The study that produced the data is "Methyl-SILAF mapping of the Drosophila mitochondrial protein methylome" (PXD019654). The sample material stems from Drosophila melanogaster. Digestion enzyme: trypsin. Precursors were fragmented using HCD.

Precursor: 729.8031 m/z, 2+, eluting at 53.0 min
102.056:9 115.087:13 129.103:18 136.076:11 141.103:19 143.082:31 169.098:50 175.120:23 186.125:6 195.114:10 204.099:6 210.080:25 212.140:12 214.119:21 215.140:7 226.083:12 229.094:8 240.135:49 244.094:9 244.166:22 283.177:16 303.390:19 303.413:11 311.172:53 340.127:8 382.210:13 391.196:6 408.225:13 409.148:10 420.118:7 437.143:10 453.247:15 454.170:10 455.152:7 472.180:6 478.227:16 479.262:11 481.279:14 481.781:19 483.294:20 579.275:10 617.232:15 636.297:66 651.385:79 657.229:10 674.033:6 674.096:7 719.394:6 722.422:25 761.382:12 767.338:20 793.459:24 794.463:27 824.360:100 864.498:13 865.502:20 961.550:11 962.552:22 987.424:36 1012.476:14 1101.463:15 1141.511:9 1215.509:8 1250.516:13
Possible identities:
* ENNNYGMGTSSER 99%
Formula: C56H87N19O25S
Monoisotopic mass: 1457.5841 Da
Bonds covered: 10 of 12
Cleavage: one end was not made by the enzyme
Peaks accounted for: {"y1": 175.120, "y3": 391.196, "y4": 478.227, "y5": 579.275, "y6": 636.297, "y7": 767.338, "y8": 824.360, "y9": 987.424, "y10": 1101.463, "y11": 1215.509, "b2": 244.094, "b4": 472.180, "b2-H2O": 226.083, "b3-H2O": 340.127, "b4-H2O": 454.170, "b4-NH3": 455.152, "b5-H2O": 617.232, "a1": 102.056, "immonium Y": 136.076}